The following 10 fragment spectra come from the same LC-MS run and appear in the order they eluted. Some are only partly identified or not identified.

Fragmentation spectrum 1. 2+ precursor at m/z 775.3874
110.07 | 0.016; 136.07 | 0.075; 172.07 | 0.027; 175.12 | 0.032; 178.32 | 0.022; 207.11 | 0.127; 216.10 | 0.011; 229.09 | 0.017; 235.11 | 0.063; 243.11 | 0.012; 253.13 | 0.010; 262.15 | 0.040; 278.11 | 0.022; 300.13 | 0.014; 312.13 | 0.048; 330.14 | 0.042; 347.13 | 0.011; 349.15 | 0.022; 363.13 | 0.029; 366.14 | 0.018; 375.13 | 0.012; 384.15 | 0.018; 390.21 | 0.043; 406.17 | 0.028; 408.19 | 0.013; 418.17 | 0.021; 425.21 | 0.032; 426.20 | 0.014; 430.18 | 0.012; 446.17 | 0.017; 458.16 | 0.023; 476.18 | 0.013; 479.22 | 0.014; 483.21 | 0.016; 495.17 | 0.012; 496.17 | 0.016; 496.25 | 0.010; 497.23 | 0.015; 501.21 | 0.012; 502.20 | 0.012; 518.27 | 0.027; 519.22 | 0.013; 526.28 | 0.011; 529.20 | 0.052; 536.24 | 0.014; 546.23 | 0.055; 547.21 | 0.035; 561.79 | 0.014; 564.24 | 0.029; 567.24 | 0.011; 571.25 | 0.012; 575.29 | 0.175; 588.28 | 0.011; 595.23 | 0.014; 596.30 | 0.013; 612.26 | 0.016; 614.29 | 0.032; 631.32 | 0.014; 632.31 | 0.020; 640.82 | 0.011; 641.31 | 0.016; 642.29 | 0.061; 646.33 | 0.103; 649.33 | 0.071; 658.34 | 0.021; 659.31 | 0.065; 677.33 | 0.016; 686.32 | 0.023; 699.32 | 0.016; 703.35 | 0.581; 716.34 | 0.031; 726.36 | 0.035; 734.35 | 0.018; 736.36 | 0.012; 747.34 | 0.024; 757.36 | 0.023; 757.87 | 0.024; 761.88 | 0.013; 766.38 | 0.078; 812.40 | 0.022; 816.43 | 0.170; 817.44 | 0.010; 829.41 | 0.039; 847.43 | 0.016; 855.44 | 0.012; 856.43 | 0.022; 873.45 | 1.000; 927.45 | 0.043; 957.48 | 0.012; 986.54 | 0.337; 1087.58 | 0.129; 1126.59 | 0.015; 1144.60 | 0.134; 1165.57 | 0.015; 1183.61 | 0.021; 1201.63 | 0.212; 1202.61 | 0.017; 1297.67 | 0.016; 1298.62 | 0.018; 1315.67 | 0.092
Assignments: 175.12 y1, 262.15 y2, 390.21 y3, 518.27 y4, 575.29 y5, 646.33 y6, 703.35 y7, 816.43 y8, 873.45 y9, 986.54 y10, 1087.58 y11, 1144.60 y12, 1201.63 y13, 1315.67 y14, 658.34 y14(2+), 235.11 b2, 349.15 b3, 406.17 b4, 564.24 b6, 677.33 b7, 734.35 b8, 847.43 b9, 686.32 y7-NH3, 855.44 y9-H2O, 856.43 y9-NH3, 1126.59 y12-H2O, 1183.61 y13-H2O, 1297.67 y14-H2O, 649.33 y14-H2O(2+), 446.17 b5-NH3, 546.23 b6-H2O, 547.21 b6-NH3, 659.31 b7-H2O, 716.34 b8-H2O, 829.41 b9-H2O, 957.48 b11-H2O, 207.11 a2, 536.24 a6, 766.38 prec-H2O(2+), 172.07 internal NG, 216.10 internal QS, 229.09 internal NGG, 278.11 internal YN, 330.14 internal NGGT, 136.07 Imm-Y
Sequence: AYNGGTIGLGAGQQSR
Certainty: 0.99
Monoisotopic mass: 1548.7645 Da
Share of listed intensity explained: 80%

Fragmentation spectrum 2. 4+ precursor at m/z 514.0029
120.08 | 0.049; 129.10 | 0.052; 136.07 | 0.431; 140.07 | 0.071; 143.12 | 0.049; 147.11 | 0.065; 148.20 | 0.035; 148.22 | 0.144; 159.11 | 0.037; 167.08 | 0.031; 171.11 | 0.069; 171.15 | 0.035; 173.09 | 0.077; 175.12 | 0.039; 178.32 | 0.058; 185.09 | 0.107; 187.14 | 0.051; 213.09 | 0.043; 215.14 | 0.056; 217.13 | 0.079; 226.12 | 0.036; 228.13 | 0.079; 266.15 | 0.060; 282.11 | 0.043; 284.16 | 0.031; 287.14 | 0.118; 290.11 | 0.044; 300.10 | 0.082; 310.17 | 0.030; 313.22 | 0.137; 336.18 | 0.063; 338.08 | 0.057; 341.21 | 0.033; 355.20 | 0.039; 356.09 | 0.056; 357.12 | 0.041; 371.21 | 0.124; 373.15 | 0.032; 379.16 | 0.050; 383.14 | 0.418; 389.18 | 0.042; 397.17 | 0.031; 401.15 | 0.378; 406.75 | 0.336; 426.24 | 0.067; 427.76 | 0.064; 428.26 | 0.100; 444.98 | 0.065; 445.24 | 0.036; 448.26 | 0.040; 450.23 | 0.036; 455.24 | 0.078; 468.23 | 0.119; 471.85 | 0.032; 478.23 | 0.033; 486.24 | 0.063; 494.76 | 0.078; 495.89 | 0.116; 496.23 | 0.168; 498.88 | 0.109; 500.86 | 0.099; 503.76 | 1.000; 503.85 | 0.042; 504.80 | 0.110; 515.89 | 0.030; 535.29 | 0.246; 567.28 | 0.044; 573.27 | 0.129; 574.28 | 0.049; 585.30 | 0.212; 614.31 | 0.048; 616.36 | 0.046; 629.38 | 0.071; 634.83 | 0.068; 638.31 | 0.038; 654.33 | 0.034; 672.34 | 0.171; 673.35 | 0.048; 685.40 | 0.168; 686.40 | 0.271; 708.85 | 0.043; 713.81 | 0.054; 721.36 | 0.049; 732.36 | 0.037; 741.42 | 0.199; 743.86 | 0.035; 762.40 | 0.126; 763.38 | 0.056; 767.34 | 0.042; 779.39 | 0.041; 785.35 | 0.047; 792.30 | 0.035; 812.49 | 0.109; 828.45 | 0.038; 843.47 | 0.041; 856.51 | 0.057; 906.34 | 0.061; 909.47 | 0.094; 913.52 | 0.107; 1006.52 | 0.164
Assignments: 147.11 y1, 762.40 y7, 909.47 y8, 455.24 y8(2+), 1006.52 y9, 503.76 y9(2+), 336.18 y9(3+), 585.30 y10(2+), 634.83 y11(2+), 743.86 y13(2+), 779.39 y14(2+), 614.31 y17(3+), 213.09 b2, 397.17 b4, 567.28 b6, 638.31 b7, 785.35 b8, 129.10 y1-H2O, 379.16 b4-H2O, 478.23 b5-H2O, 767.34 b8-H2O, 185.09 a2, 266.15 internal PSV-H2O, 284.16 internal PSV, 290.11 internal AAM[Oxidation], 355.20 internal PSVA, 389.18 internal VAAM[Oxidation], 426.24 internal PSVAA, 496.23 internal PFGGH, 573.27 internal PSVAAM[Oxidation], 120.08 Imm-F, 136.07 Imm-Y
Sequence: [Glu->pyro-Glu]-ETPSVAAM[Oxidation]VYPFGGHHVQK
Certainty: 0.65

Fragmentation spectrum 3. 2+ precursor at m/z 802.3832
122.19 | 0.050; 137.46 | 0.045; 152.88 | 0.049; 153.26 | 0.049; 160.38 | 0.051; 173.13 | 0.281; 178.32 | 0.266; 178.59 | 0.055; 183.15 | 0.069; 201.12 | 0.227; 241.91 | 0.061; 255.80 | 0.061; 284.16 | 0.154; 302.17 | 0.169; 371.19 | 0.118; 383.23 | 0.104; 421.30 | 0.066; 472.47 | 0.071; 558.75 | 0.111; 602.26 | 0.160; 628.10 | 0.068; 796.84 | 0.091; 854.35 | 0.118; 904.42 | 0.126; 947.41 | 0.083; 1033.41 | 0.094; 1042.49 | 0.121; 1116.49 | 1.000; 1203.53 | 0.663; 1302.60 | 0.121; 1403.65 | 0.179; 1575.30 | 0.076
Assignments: 904.42 y9, 1116.49 y11, 558.75 y11(2+), 1203.53 y12, 602.26 y12(2+), 1302.60 y13, 1403.65 y14, 201.12 b2, 302.17 b3, 284.16 b3-H2O, 383.23 b4-H2O, 173.13 a2
Sequence: TVTVSPDGSLC[Nethylmaleimide]ASGGK
Certainty: 0.90
Monoisotopic mass: 1602.7559 Da
Share of listed intensity explained: 66%

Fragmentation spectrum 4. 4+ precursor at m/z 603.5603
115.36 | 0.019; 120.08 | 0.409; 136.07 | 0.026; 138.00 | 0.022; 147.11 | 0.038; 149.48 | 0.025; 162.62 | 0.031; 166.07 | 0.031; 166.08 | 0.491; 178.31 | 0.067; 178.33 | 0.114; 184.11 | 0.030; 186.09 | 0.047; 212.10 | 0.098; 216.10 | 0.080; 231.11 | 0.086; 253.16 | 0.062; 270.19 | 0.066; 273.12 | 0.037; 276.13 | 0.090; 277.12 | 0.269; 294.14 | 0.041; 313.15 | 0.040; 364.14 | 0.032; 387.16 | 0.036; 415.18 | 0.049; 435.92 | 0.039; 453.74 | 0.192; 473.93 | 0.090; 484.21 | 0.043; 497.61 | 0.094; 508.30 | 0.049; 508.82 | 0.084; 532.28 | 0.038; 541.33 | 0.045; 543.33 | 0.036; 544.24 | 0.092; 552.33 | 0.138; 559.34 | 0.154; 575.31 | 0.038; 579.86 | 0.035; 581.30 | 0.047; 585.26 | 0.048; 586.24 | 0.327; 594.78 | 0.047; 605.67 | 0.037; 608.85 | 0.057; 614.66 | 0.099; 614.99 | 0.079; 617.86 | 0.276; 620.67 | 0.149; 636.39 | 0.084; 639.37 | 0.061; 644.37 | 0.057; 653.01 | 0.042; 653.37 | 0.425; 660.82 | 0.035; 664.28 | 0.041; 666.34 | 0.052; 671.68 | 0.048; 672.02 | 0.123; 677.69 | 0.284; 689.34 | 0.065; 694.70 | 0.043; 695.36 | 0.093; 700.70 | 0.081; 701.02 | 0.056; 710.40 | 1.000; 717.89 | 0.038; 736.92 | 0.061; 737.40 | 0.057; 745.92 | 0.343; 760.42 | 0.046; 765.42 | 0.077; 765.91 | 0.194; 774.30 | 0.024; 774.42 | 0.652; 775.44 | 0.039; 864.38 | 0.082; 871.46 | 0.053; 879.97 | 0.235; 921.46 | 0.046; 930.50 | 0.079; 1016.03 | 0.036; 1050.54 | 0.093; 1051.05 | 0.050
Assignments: 166.08 y1, 294.14 y2, 864.38 y8, 270.19 b2, 508.30 b4, 636.39 b5, 508.82 b9(2+), 552.33 b10(2+), 617.86 b11(2+), 653.37 b12(2+), 710.40 b13(2+), 473.93 b13(3+), 745.92 b14(2+), 497.61 b14(3+), 774.42 b15(2+), 879.97 b17(2+), 930.50 b18(2+), 620.67 b18(3+), 1016.03 b20(2+), 677.69 b20(3+), 276.13 y2-H2O, 277.12 y2-NH3, 253.16 b2-NH3, 543.33 b10-H2O(2+), 608.85 b11-H2O(2+), 644.37 b12-H2O(2+), 737.40 b14-NH3(2+), 765.42 b15-H2O(2+), 765.91 b15-NH3(2+), 871.46 b17-NH3(2+), 1050.54 b21-H2O(2+), 184.11 internal PN-CO, 186.09 internal AN, 212.10 internal PN, 216.10 internal NT, 273.12 internal TNG, 313.15 internal PNT, 387.16 internal NTNG, 120.08 Imm-F
Sequence: LRHTKPGLLSMANAGPNTNGSQF
Certainty: 0.99
Monoisotopic mass: 2410.2176 Da
Share of listed intensity explained: 69%

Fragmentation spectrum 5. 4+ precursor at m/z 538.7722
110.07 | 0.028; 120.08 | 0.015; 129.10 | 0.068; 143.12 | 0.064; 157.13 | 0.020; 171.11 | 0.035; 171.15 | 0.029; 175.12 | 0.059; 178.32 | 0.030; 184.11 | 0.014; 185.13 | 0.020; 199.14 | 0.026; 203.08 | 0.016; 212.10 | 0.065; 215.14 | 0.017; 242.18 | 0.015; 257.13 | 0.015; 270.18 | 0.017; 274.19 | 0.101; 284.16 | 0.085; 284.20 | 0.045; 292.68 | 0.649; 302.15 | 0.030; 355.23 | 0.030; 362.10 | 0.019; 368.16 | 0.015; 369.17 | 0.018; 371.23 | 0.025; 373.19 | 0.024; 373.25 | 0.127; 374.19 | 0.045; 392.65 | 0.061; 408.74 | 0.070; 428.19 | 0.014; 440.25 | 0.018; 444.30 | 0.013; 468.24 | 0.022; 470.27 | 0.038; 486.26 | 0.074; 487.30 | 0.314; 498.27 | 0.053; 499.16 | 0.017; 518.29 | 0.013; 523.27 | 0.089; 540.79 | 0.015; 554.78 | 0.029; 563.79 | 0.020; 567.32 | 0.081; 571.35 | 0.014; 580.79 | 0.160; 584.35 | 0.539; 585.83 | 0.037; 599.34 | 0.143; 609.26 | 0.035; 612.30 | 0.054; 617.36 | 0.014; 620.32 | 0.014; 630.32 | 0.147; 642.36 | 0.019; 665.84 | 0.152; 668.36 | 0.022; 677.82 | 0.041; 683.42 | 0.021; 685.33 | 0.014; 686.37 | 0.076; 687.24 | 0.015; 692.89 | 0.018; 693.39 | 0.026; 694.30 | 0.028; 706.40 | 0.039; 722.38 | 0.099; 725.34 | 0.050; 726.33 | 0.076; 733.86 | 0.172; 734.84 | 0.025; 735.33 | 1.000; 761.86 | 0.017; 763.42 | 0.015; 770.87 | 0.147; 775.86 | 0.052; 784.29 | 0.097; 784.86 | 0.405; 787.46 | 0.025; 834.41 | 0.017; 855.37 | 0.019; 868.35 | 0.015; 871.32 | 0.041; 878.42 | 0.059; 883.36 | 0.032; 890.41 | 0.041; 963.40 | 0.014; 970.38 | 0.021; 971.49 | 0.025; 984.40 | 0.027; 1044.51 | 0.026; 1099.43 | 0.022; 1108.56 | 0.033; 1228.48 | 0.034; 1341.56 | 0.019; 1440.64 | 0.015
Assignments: 175.12 y1, 274.19 y2, 373.25 y3, 487.30 y4, 584.35 y5, 292.68 y5(2+), 683.42 y6, 1044.51 y9, 685.33 y12(2+), 733.86 y13(2+), 242.18 b2, 371.23 b3, 486.26 b4, 599.34 b5, 686.37 b6, 971.49 b9, 1108.56 b10, 554.78 b10(2+), 612.30 b11(2+), 677.82 b12(2+), 735.33 b13(2+), 784.86 b14(2+), 890.41 b16(2+), 470.27 y4-NH3, 567.32 y5-NH3, 284.16 y5-NH3(2+), 725.34 y13-NH3(2+), 468.24 b4-H2O, 668.36 b6-H2O, 726.33 b13-H2O(2+), 775.86 b14-H2O(2+), 571.35 a5, 171.15 internal VV-CO, 184.11 internal PN-CO, 199.14 internal VV, 212.10 internal PN, 362.10 internal N[Deamidated]MD, 499.16 internal HN[Deamidated]MD, 110.07 Imm-H
Sequence: KLEDLSPSTHN[Deamidated]MDVPNVVR
Certainty: 0.99
Monoisotopic mass: 2151.0630 Da
Share of listed intensity explained: 66%

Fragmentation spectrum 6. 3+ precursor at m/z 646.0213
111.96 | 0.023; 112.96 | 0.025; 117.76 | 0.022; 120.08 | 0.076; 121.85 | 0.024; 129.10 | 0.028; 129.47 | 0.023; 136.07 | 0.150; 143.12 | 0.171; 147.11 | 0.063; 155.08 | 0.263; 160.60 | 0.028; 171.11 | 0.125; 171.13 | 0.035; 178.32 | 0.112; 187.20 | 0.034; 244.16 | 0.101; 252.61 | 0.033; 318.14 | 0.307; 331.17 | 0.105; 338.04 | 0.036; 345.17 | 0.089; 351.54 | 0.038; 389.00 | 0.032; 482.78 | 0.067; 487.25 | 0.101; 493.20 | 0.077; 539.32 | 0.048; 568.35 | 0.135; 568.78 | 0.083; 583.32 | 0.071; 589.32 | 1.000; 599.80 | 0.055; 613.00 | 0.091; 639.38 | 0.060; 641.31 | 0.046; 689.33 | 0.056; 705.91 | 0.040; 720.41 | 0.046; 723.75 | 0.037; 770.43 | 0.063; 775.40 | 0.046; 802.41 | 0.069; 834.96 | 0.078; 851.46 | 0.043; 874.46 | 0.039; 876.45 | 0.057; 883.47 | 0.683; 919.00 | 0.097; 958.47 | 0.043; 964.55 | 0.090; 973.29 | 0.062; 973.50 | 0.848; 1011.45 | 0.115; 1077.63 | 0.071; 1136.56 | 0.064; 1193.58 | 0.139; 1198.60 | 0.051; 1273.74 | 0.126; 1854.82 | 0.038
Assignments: 147.11 y1, 244.16 y2, 568.35 y5, 639.38 y6, 851.46 y8, 964.55 y9, 482.78 y9(2+), 1077.63 y10, 539.32 y10(2+), 1273.74 y12, 705.91 y13(2+), 770.43 y14(2+), 834.96 y15(2+), 883.47 y16(2+), 589.32 y16(3+), 919.00 y17(2+), 613.00 y17(3+), 171.11 b2, 129.10 y1-H2O, 874.46 y16-H2O(2+), 143.12 a2, 493.20 internal PEEH, 689.33 internal PEEHPV
Sequence: VAPEEHPVLLT[Dehydrated]EAPINPK
Certainty: 0.35
Runners-up: VAPEEHPVLLT[Dehydrated]EAPLNPK (prob. 0.35); VAPEEHPVLLTE[Dehydrated]APINPK (prob. 0.20)

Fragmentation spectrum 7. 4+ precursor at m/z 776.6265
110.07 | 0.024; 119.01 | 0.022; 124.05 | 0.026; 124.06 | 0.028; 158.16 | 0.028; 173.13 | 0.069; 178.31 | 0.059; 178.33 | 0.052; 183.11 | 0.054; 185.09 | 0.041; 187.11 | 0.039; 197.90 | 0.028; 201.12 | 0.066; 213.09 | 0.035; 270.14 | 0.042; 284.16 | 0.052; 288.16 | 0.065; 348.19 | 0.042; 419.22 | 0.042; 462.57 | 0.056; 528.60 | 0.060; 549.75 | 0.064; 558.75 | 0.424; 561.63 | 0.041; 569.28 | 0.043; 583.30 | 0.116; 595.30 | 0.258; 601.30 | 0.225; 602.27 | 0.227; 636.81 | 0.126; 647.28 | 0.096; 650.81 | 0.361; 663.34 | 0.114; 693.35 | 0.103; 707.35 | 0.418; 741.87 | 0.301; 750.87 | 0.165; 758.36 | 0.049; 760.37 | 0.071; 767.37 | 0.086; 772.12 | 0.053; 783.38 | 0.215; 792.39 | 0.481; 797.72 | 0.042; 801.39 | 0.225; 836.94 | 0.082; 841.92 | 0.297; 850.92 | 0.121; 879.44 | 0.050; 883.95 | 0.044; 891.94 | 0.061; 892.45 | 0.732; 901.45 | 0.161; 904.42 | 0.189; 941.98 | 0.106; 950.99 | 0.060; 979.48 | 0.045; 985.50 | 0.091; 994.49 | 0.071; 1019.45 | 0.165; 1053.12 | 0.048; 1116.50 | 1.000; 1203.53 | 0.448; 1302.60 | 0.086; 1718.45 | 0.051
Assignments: 348.19 y4, 419.22 y5, 647.28 y6, 760.37 y7, 904.42 y9, 1019.45 y10, 1116.50 y11, 558.75 y11(2+), 1203.53 y12, 602.27 y12(2+), 1302.60 y13, 979.48 b8, 569.28 b10(2+), 650.81 b11(2+), 707.35 b12(2+), 750.87 b13(2+), 801.39 b14(2+), 850.92 b15(2+), 901.45 b16(2+), 601.30 b16(3+), 950.99 b17(2+), 994.49 b18(2+), 663.34 b18(3+), 187.11 y2-NH3, 549.75 y11-H2O(2+), 741.87 b13-H2O(2+), 792.39 b14-H2O(2+), 841.92 b15-H2O(2+), 892.45 b16-H2O(2+), 941.98 b17-H2O(2+), 985.50 b18-H2O(2+), 772.12 prec-H2O(4+), 173.13 internal IS-CO, 183.11 internal IS-H2O, 185.09 internal SP, 201.12 internal IS, 213.09 internal PD, 270.14 internal STV-H2O, 284.16 internal VSP, 288.16 internal STV, 110.07 Imm-H
Sequence: LRTNH[Oxidation]FGHTGYISTVTVSPDGSLC[Nethylmaleimide]ASGGK
Certainty: 0.35
Runners-up: LRTNHFGH[Oxidation]TGYISTVTVSPDGSLC[Nethylmaleimide]ASGGK (prob. 0.35)
Localization is not certain.

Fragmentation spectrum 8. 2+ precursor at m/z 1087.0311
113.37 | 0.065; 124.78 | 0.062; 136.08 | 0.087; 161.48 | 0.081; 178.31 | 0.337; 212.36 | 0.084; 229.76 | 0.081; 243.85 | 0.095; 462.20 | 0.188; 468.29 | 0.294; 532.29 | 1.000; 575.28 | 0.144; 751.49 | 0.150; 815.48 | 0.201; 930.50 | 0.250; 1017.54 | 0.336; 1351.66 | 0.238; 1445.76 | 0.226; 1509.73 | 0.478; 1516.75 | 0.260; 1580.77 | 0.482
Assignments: 532.29 y4, 815.48 y7, 930.50 y8, 1017.54 y9, 1351.66 y12, 1509.73 y14, 1580.77 y15, 468.29 y4-CH4SO, 462.20 b5-H2O, 575.28 b6-H2O, 136.08 Imm-Y
Sequence: ATGSYIAGTNGYSN[Deamidated]GIIPM[Oxidation]LR
Certainty: 0.85
Monoisotopic mass: 2172.0521 Da
Share of listed intensity explained: 72%

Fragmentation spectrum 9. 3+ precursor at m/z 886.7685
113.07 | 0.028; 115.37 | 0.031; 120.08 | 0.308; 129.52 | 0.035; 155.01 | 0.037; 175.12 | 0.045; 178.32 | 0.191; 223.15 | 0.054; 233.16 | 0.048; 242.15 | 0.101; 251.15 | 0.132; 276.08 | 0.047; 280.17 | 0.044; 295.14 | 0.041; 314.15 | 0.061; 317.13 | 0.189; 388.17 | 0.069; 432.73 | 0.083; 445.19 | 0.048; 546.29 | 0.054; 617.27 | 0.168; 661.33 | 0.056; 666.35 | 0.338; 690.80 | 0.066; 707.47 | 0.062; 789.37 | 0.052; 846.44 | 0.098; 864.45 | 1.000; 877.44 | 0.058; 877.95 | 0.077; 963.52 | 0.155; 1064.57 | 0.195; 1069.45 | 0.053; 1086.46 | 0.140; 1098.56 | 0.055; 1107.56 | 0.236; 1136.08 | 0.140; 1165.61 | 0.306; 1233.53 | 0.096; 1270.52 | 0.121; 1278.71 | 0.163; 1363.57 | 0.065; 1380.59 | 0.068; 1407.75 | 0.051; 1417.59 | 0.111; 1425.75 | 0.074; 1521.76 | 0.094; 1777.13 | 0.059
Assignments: 666.35 y6, 864.45 y8, 432.73 y8(2+), 963.52 y9, 1064.57 y10, 1165.61 y11, 1278.71 y12, 1425.75 y13, 1107.56 y21(2+), 1136.08 y22(2+), 317.13 b3, 388.17 b4, 445.19 b5, 1086.46 b12, 1233.53 b13, 1380.59 b14, 846.44 y8-H2O, 1407.75 y13-H2O, 1098.56 y21-H2O(2+), 1069.45 b12-NH3, 1363.57 b14-NH3, 223.15 internal HL-CO, 251.15 internal HL, 295.14 internal FF, 314.15 internal ANAG, 661.33 internal PTPHLD, 120.08 Imm-F
Sequence: MANAGPGTNGSQFFITTVPTPHLDGK
Certainty: 0.90
Monoisotopic mass: 2657.2908 Da
Share of listed intensity explained: 74%

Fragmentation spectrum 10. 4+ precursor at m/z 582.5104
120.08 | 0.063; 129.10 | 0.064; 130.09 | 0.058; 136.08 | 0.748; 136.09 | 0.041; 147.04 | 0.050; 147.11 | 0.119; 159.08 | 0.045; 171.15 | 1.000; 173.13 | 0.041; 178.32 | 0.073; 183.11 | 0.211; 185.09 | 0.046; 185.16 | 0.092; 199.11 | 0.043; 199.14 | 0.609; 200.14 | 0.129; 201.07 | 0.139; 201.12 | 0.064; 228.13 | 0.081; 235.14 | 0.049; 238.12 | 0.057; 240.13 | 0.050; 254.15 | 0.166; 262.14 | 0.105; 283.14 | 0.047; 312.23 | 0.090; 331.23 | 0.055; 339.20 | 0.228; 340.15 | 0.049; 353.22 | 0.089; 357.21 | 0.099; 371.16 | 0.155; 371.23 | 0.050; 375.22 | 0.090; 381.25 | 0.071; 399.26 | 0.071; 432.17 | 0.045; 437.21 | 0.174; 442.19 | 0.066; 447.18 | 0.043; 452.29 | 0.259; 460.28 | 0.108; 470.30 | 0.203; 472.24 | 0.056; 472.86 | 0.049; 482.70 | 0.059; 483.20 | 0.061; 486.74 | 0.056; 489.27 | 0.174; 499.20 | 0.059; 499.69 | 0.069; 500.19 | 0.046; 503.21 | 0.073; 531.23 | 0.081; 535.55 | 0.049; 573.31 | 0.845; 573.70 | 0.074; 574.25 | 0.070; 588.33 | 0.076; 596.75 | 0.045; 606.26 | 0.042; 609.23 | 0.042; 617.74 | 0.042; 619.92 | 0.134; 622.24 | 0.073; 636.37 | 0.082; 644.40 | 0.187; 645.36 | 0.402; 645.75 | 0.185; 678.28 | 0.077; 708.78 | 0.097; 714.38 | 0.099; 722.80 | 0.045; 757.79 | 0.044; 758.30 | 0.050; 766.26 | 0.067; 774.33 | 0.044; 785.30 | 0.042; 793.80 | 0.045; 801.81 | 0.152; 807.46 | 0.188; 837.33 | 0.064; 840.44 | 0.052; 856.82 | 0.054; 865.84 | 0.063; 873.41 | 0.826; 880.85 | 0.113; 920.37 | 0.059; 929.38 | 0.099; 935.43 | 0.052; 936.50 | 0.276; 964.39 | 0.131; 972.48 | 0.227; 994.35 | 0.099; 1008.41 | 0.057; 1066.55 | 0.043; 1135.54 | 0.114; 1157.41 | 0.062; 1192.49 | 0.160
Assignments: 147.11 y1, 262.14 y2, 375.22 y3, 489.27 y4, 588.33 y5, 645.36 y6, 873.41 y7, 437.21 y7(2+), 972.48 y8, 486.74 y8(2+), 1135.54 y9, 801.81 y13(2+), 837.33 y14(2+), 880.85 y15(2+), 929.38 y16(2+), 1008.41 y18(2+), 199.14 b2, 312.23 b3, 399.26 b4, 470.30 b5, 964.39 b10, 1192.49 b12, 129.10 y1-H2O, 130.09 y1-NH3, 357.21 y3-H2O, 472.24 y4-NH3, 920.37 y16-H2O(2+), 381.25 b4-H2O, 452.29 b5-H2O, 636.37 b7-H2O, 171.15 a2, 159.08 internal SA, 173.13 internal IS-CO, 183.11 internal IS-H2O, 185.09 internal PS, 200.14 internal NL-CO, 201.12 internal IS, 228.13 internal NL, 371.23 internal VISA, 499.20 internal C[Nethylmaleimide]GVN, 136.08 Imm-Y
Sequence: VVISAPSADAPMYVC[Nethylmaleimide]GVNLDK with an iron(III) ion in place of three protons (+52.911 Da) (unlocalised)
Certainty: 0.90

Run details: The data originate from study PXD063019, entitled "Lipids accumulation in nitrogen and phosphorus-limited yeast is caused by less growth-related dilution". The study's record names Yarrowia lipolytica and Rhodotorula toruloides. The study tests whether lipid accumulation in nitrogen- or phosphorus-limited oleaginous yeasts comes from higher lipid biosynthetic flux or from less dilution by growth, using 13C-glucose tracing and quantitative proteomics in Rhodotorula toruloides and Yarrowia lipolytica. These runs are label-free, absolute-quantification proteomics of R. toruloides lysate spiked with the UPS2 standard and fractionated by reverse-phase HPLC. Sample conditions: strain: IFO0880; material: cells; method: label-free data-dependent acquisition, Orbitrap Fusion Lumos. Peptides were produced with trypsin as the protease. How were the ions fragmented? By HCD.